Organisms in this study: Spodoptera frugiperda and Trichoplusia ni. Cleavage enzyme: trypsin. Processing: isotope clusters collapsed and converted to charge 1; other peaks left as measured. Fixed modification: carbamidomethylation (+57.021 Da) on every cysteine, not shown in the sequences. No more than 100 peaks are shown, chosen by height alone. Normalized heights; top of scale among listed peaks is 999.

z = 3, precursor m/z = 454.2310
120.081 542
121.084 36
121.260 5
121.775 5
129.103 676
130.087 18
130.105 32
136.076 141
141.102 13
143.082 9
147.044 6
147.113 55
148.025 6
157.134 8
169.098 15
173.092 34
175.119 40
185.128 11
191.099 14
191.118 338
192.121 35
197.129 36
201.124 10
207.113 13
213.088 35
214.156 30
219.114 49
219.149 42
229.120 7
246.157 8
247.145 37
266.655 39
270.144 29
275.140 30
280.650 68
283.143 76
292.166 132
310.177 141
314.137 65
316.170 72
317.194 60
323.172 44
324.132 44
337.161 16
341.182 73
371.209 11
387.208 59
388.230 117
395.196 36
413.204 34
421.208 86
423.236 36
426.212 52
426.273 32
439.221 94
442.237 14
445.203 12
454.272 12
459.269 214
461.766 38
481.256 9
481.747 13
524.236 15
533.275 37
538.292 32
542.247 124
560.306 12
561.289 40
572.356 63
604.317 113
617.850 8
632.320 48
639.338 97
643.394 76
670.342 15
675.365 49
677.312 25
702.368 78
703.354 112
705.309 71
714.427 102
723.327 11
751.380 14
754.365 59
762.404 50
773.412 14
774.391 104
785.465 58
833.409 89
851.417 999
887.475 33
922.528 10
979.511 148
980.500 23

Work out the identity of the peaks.
147.11 y1, 310.18 y2, 439.22 y3, 538.29 y4, 639.34 y5, 754.37 y6, 851.42 y7, 426.21 y7 2+, 979.51 y8, 219.11 b2, 129.10 y1-H2O, 130.09 y1-NH3, 292.17 y2-H2O, 421.21 y3-H2O, 833.41 y7-H2O, 481.26 y8-H2O 2+, 481.75 y8-NH3 2+, 191.12 a2, 201.12 int TV, 213.09 int PD, 229.12 int VE, 314.14 int PDT, 341.18 int KPD, 413.20 int PDTV, 542.25 int PDTVE, 705.31 int PDTVEY, 120.08 imm. F, 136.08 imm. Y, 121.08 imm. F isotope, 130.11 y1-H2O isotope, 192.12 a2 isotope

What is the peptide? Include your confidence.
AFYKPDTVEYK
Conf.: 0.99
Other possibilities: none

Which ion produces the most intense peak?
The identity of the m/z 851.417 peak is y7: the last 7 residues (PDTVEYK), charge 1+.

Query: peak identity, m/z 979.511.
m/z 979.511 is y8: the last 8 residues (KPDTVEYK), charge 1+.